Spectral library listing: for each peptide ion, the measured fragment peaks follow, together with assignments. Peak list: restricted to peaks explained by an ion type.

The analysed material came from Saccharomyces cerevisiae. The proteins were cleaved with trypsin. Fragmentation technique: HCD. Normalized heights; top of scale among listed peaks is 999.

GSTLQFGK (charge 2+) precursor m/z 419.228
101.071=377 Q immonium
117.066=535 a(2)
120.081=553 F immonium
127.051=99 b(2)-18
129.103=835 y(1)-18
130.087=399 y(1)-17
145.061=355 b(2)
147.113=698 y(1)
187.145=617 internal TL-28
197.130=291 internal TL-18
204.135=721 y(2)
215.141=158 internal TL
228.099=320 b(3)-18
242.152=240 internal LQ
296.678=146 y(5)^2+
351.205=999 y(3)
462.238=849 y(4)-17
479.264=759 y(4)
592.347=764 y(5)
693.391=428 y(6)
How sure: 0.99